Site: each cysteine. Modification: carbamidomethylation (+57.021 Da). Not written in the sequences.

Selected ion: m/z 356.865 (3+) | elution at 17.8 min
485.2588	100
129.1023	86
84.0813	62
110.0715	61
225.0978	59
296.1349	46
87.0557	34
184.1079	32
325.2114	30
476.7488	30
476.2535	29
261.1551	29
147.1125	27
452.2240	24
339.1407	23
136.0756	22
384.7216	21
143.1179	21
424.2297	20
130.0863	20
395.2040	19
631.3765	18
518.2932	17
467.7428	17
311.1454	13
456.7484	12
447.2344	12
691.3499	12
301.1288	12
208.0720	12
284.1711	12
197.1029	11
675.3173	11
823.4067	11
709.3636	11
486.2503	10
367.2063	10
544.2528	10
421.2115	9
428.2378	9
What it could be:
  VGGSHLKENK 99%
Modified residues: none; Bonds covered: 8 of 9; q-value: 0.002; Protein: Collagen alpha-1(VI) chain (COL6A1, P12109); Residues: 142-151; Organism: Homo sapiens; Specificity: one end was not made by the enzyme
Labelled peaks: 84.08 immonium K-NH3, 87.06 immonium N, 110.07 immonium H, 129.10 a2, 130.09 y1-NH3, 147.11 y1, 197.10 int SH-CO, 225.10 int SH, 261.16 y2, 339.14 int GGSH, 384.72 y6^2, 395.20 int GSHL, 428.24 y7^2, 456.75 y8^2, 476.25 y9-H2O^2, 476.75 y9-NH3^2, 485.26 y9^2, 518.29 y4, 631.38 y5

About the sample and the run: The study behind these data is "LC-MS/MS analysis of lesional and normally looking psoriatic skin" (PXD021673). This one is from Homo sapiens. Conditions of this sample: material: healthy skin; clinical group: healthy volunteer. The digest was prepared with trypsin. Note that the data were acquired on Q Exactive with HCD fragmentation.